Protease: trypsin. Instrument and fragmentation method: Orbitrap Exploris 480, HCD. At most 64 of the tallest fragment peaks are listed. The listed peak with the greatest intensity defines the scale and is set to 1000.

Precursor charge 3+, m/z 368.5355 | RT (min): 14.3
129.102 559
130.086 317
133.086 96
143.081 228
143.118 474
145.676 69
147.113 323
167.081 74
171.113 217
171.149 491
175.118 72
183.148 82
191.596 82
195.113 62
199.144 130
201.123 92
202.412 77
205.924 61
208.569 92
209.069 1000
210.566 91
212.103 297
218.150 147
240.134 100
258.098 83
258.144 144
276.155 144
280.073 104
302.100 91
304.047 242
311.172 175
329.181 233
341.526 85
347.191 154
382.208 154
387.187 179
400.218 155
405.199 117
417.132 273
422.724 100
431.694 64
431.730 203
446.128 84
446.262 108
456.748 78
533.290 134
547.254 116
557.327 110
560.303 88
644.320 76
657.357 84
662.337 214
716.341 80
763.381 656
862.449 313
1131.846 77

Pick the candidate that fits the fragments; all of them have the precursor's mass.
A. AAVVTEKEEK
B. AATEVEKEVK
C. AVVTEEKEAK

AAVVTEKEEK, choice A. Counting the matched b and y ions gives 9 for A, 2 for B and 4 for C.

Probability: 99%
Marked peaks:
147.11 y1
276.16 y2
405.20 y3
533.29 y4
662.34 y5
763.38 y6
862.45 y7
431.73 y7²⁺
143.08 b2
129.10 y1-H2O
130.09 y1-NH3
258.14 y2-H2O
387.19 y3-H2O
644.32 y5-H2O
422.72 y7-H2O²⁺